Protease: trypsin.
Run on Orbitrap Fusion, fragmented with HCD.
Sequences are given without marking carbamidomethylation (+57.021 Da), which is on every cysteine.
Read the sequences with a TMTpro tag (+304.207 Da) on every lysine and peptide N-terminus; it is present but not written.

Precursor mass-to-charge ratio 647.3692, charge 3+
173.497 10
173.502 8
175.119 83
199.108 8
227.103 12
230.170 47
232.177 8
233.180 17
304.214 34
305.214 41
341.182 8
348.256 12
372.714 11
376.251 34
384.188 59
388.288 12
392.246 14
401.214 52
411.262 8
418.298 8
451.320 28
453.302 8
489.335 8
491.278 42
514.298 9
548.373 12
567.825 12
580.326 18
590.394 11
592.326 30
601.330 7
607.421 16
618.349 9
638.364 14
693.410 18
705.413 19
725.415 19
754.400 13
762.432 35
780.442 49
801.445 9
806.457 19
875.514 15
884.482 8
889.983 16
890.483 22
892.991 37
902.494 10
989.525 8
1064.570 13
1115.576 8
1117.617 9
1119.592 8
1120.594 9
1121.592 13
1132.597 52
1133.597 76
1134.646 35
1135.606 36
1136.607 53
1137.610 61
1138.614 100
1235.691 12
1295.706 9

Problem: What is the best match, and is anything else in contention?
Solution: {"ADTLTPSEVDRK": "secure, 99%"}

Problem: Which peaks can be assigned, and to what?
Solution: 491.28 = b2 | 305.21 = whole tag | 1134.65 = y7 | 376.25 = b1 | 304.21 = y2^2+ | 592.33 = b3 | 451.32 = y1 | 806.46 = b5 | 705.41 = b4 | 725.42 = y10^2+ | 607.42 = y2 | 348.26 = a1 | 1235.69 = y8 | 567.83 = y7^2+ | 590.39 = y2-17 | 1117.62 = y7-17 | 618.35 = y8^2+ | 1120.59 = b8 isotope | 1119.59 = b8 | 411.26 = y4^2+